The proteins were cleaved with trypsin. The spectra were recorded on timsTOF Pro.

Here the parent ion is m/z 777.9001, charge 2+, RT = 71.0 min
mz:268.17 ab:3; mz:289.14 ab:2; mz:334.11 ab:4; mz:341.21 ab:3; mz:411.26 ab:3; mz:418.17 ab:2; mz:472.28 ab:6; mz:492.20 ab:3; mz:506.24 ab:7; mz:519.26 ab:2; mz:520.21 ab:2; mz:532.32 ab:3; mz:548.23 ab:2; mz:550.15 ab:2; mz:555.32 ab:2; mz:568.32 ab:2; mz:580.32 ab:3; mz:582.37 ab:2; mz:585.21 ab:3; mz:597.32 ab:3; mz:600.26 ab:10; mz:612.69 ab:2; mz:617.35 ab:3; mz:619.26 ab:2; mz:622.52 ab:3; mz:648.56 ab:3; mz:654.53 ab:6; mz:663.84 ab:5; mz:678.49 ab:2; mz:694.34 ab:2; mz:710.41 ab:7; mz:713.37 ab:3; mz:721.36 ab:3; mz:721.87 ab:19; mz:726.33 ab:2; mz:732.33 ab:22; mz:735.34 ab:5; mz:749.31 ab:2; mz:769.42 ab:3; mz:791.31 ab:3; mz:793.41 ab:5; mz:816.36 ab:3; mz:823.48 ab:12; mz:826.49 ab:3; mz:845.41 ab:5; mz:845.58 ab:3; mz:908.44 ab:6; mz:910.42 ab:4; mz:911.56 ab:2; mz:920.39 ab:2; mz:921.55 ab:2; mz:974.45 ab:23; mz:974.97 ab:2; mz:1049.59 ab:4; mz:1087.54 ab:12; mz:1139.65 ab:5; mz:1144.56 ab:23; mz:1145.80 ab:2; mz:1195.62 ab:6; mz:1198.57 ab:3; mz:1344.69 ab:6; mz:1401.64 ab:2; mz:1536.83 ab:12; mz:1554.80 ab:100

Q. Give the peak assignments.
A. y10 (1144.56); y8 (974.45); y6 (732.33); y9 (1087.54); b8 (823.48); b7 (710.41); y4 (506.24); y12 (1344.69); y7 (845.41); y12-H2O++ (663.84); b10 (1049.59); b4 (411.26); int. PSLGIE (597.32); y13++ (721.36); y3-NH3 (418.17)

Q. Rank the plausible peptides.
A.
  LPSLGIELPEAQC(+57.02)K: 0.90

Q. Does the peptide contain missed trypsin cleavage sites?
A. No missed sites.